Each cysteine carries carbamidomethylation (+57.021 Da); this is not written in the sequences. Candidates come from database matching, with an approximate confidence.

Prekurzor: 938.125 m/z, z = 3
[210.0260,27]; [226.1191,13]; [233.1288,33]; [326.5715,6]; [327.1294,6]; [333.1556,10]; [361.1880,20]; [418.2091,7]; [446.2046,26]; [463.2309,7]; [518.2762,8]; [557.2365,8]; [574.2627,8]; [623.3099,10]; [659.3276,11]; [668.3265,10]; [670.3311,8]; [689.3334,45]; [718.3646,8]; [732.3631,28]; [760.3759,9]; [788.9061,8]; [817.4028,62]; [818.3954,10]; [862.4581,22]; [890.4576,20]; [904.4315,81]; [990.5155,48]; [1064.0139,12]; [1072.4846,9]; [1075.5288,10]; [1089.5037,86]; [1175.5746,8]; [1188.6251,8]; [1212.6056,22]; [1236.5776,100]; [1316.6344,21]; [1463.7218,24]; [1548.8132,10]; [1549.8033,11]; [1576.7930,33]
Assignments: 518.2762 is y4, 689.3334 is y6 +GN, 760.3759 is y7 +A, 817.4028 is y8 +G, 904.4315 is y9 +S, 1089.5037 is y11 +GQ, 1236.5776 is y12 +F, 1212.6056 is y22++, 226.1191 is b3 +AGP, 446.2046 is b5 +YG, 574.2627 is b6 +Q, 990.5155 is b9 +IFR, 1316.6344 is b12 +PDN, 1463.7218 is b13 +F, 732.3631 is b13++, 1576.7930 is b14 +I, 788.9061 is b14++, 1072.4846 is y11-NH3, 1175.5746 is y21-NH3++, 557.2365 is b6-NH3, 670.3311 is b7-NH3, 418.2091 is a5, 327.1294 is PDN internal, 333.1556 is FGQ internal
Possible identities:
1) AGPYGQIFRPDNFIFGQSGAGNNWAK | uncertain, 50%
2) AGPYGQLFRPDNFIFGQSGAGNNWAK | uncertain, 50%
The I/L forms fit the peaks equally well.

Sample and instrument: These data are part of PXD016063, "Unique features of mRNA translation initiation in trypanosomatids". Organisms in this study: Leishmania tarentolae and Trypanosoma cruzi strain CL Brener. Peptides were produced with trypsin as the protease. MS used: Q Exactive.